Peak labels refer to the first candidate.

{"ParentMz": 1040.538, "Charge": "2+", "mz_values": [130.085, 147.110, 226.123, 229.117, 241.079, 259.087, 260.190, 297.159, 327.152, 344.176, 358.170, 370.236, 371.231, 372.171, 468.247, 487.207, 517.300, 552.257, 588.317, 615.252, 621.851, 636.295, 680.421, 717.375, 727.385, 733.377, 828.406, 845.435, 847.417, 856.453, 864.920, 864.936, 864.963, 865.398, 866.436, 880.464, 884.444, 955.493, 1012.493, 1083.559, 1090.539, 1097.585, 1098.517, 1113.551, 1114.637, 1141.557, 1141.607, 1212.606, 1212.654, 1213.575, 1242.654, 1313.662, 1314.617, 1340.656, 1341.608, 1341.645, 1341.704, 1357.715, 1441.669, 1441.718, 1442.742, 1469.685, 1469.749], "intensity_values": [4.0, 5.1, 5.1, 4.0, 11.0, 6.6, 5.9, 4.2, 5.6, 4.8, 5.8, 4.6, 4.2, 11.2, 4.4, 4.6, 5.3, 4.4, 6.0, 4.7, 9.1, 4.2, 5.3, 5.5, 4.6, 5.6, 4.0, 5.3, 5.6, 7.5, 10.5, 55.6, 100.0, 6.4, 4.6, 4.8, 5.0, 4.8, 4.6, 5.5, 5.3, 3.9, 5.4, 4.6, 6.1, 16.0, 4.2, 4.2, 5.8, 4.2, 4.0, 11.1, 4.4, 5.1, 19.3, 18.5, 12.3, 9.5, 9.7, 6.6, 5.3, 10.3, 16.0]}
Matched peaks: b2 = 229.117 | b11 = 1141.557 | b12 = 1212.606 | b13 = 1341.645 | y1-NH3 = 130.085 | a13 = 1313.662
Potential peptides:
1. LDKDGIPVSSEAERHELGK: possible
Precursor neutral mass: 2079.061 Da

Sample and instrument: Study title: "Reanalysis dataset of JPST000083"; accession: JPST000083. Origin (species): Homo sapiens. Digestion: trypsin. Acquired on TripleTOF 5600.